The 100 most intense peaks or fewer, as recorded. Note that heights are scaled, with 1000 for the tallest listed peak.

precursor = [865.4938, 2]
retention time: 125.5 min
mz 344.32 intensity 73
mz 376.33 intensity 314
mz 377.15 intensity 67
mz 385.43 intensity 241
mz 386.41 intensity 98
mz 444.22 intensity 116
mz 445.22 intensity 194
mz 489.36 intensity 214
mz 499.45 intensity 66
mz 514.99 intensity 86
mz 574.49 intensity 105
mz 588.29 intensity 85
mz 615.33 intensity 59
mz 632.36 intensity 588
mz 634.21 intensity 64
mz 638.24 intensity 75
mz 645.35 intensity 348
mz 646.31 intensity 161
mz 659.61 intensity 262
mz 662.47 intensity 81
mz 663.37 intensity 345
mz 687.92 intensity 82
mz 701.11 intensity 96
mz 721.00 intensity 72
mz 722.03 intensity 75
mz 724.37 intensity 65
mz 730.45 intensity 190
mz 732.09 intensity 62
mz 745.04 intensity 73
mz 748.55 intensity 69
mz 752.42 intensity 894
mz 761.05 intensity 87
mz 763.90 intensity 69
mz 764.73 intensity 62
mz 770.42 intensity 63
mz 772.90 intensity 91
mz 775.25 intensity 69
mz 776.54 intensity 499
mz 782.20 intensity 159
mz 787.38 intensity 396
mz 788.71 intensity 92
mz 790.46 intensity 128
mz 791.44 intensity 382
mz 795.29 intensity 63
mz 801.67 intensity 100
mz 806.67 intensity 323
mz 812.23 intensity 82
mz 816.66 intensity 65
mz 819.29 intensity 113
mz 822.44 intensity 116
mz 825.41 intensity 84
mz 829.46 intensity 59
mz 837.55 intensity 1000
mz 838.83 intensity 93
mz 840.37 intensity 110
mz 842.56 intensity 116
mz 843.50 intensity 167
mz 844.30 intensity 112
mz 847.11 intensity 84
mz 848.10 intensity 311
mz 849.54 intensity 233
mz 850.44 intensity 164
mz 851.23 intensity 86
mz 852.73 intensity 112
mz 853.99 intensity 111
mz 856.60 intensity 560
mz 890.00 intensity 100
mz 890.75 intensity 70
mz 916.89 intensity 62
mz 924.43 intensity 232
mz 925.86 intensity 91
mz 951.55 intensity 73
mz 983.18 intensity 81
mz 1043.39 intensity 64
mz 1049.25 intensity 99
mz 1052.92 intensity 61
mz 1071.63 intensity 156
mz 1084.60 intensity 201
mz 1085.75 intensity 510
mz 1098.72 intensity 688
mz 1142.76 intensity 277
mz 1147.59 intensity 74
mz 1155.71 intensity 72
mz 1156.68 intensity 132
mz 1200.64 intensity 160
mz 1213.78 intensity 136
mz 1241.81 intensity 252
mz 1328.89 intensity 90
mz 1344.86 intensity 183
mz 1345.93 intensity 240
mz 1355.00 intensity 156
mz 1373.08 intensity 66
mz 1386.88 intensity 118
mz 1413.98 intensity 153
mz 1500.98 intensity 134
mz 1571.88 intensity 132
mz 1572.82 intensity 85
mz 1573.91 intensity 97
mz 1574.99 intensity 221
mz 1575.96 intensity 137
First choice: [TMT6plex]-SSLDYEFAVLK[TMT6plex]
Confidence: very strong
Competing matches: -
PTMs: a TMT 6/10/11-plex tag on the N-terminus and a TMT 6/10/11-plex tag on K11; Calculated monoisotopic mass: 1728.9704 Da; Precursor mass error: +1.5 ppm; Cleavages seen: 8 of 10; Organism: Paratrimastix pyriformis; Measured neutral mass: 1728.973 Da; Stretches of unproven order: S2-L3, L10-K11
Fragment annotation: y7 at 1098.72, b4 at 632.36, precursor-H2O^2+ at 856.60, y5 at 806.67, y1 or a2 at 376.33, b8 at 1142.76, y4 at 659.61, b9 at 1241.81, b6 at 924.43, y2 or a3 at 489.36, b7 at 1071.63, y10 at 1413.98, y8 at 1213.78, y3 at 588.29, b3-H2O at 499.45, b5 at 795.29

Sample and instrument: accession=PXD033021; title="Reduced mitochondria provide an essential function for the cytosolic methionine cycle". Source species: Paratrimastix pyriformis. Recorded for this sample: material: cells; tmt channels: differential centrifugation subcellular fractions (LOPIT). The enzyme used for digestion was trypsin. MS2 spectra: CID, acquired on Orbitrap Fusion. Expect fragment mass errors of up to 0.5 m/z.